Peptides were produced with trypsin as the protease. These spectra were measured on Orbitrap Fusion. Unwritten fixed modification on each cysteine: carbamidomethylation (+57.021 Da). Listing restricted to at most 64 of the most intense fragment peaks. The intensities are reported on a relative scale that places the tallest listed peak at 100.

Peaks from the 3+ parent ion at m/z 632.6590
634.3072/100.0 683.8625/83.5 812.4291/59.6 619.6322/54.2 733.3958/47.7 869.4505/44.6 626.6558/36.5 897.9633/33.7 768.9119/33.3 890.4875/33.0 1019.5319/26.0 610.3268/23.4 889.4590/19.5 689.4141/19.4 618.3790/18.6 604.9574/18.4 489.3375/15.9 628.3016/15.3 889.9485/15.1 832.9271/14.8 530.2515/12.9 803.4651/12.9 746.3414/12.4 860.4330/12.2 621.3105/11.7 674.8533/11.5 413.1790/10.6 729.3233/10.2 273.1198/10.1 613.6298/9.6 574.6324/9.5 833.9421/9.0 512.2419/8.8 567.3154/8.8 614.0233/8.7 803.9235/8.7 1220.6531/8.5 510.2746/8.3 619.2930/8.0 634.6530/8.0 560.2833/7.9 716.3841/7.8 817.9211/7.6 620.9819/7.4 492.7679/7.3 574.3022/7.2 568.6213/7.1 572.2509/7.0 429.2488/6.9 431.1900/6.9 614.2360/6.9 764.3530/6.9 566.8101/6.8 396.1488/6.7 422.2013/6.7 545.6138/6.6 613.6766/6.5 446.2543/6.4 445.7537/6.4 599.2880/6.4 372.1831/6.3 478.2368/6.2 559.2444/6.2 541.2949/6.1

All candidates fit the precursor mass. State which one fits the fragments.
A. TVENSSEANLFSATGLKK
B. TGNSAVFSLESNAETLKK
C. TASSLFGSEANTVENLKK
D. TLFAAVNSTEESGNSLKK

Answer: B, TGNSAVFSLESNAETLKK.

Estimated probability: 0.99
Matched peaks: 489.3375 is y_4, 618.3790 is y_5, 689.4141 is y_6, 803.4651 is y_7, 890.4875 is y_8, 445.7537 is y_8++, 1019.5319 is y_9, 510.2746 is y_9++, 566.8101 is y_10++, 610.3268 is y_11++, 683.8625 is y_12++, 733.3958 is y_13++, 768.9119 is y_14++, 812.4291 is y_15++, 869.4505 is y_16++, 897.9633 is y_17++, 273.1198 is b_3, 431.1900 is b_5, 530.2515 is b_6, 764.3530 is b_8, 674.8533 is y_12-H2O++, 803.9235 is y_15-NH3++, 860.4330 is y_16-H2O++, 889.4590 is y_17-NH3++, 413.1790 is b_5-H2O, 512.2419 is b_6-H2O, 746.3414 is b_8-H2O, 626.6558 is precursor-H2O+++, 372.1831 is int. NSAV, 446.2543 is y_8++ iso1, 567.3154 is y_10++ iso1